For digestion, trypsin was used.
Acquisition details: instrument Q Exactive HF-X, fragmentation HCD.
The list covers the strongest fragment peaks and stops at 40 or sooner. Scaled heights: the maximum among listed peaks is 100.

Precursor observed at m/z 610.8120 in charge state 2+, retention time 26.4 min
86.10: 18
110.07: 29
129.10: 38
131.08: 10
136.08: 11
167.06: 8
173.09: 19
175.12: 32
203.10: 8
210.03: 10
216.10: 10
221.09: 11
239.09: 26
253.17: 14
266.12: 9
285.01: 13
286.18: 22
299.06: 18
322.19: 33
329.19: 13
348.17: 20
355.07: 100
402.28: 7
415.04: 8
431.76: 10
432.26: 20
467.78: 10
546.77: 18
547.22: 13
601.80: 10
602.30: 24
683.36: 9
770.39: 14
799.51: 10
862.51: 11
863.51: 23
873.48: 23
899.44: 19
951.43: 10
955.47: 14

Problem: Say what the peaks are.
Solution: 175.12: y1+ +R | 322.19: y2+ +F | 951.43: y7+ | 770.39: b6+ | 899.44: b7+ +E | 253.17: b2-NH3+ | 602.30: precursor-NH3++ | 86.10: imm L/I | 110.07: imm H | 136.08: imm Y

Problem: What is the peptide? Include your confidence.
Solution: LRYEAHEFR (confidence 0.99)

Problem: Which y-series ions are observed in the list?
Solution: y1, y2 and y7.

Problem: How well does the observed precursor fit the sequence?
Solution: Calculated m/z: 610.8122; error: -0.3 ppm.

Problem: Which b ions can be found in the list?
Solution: b6 and b7.

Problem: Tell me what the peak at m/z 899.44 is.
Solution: m/z 899.44: b7+, the first 7 residues (LRYEAHE), charge 1+.